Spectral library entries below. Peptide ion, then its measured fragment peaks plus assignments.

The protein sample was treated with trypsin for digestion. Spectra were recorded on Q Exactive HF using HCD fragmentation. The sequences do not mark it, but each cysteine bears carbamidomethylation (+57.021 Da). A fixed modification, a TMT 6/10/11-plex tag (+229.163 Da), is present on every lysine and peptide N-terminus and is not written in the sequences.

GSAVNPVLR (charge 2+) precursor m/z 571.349
112.087 60 imm(R-NH3)
115.087 51
116.071 76
120.081 34
156.113 96
157.108 44 y1-H2O
158.093 170 y1-NH3
169.134 187 int. PV-CO
173.150 72
175.119 723 y1
176.160 41
186.153 74
188.160 72
197.129 92 int. PV
214.119 50 int. VN
229.167 43
230.170 999 whole tag
248.181 135
255.098 53
259.197 44 a1
271.177 102 y2-NH3
272.135 51
272.668 40
273.212 41
287.192 75 b1
288.203 61 y2
294.145 37
301.244 100
310.212 41 int. PVL
311.172 51 int. VNP
329.239 72
329.689 45
346.228 56 a2
356.145 32
359.213 127
374.224 89 b2
376.276 131
378.216 40
400.276 37
415.250 32
417.266 90 a3
444.302 34
445.261 363 b3
457.297 85
467.298 90 y4-NH3
472.297 87
473.329 59
484.324 108 y4
516.334 76 a4
539.297 126
544.329 250 b4
581.341 74 y5-NH3
630.378 35 a5
641.418 110
657.370 37
658.372 735 b5
814.453 44
854.493 67 b7
912.526 74
969.546 42
983.565 84
984.561 172
986.572 182
987.571 218
Confidence: 0.99